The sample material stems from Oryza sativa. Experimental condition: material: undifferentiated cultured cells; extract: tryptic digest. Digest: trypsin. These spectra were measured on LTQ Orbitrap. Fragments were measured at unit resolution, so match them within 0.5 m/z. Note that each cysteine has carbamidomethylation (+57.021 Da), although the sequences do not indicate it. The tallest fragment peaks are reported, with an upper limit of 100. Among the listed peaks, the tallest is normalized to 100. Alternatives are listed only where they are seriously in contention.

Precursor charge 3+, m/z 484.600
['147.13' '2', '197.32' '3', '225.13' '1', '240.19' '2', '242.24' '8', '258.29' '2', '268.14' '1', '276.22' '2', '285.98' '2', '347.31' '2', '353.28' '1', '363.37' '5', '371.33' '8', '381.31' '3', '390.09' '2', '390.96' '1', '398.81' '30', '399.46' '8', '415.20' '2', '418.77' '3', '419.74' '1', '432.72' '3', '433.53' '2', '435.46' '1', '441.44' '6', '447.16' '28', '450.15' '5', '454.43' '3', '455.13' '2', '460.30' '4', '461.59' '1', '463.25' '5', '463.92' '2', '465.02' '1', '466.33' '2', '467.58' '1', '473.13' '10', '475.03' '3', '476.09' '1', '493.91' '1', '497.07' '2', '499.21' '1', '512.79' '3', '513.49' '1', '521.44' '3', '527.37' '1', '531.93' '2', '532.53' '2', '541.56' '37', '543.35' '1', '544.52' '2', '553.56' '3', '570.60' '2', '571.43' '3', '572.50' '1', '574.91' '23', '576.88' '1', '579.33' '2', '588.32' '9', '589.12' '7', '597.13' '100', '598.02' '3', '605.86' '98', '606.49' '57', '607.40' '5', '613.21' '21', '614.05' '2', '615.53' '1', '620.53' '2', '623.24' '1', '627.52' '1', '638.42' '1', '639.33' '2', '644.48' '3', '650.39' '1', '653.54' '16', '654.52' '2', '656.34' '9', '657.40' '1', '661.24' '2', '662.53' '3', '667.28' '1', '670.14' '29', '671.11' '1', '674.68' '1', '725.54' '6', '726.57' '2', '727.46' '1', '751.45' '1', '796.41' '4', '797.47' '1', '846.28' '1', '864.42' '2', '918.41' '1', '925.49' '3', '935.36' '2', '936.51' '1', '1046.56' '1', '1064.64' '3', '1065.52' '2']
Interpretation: LKEGVEAHQLAEK, probability 99%
Monoisotopic mass: 1450.7780 Da | Explained intensity: 47% | Organism: Oryza sativa | Precursor neutral mass: 1450.778 Da | Stretches of unproven order: A11-E12
Matched peaks:
242.24: b_2
347.31: y_3
363.37: y_6++
371.33: b_3
398.81: y_7++
432.72: b_8++
447.16: y_12+++
460.30: y_4
463.25: y_8++
512.79: y_9++
541.56: y_10++
553.56: b_10++
588.32: y_5
605.86: y_11++
644.48: b_12-H2O++
653.54: b_12++
656.34: b_6
657.40: b_6 isotope
670.14: y_12++
725.54: y_6
726.57: y_6 isotope
796.41: y_7
797.47: y_7 isotope
925.49: y_8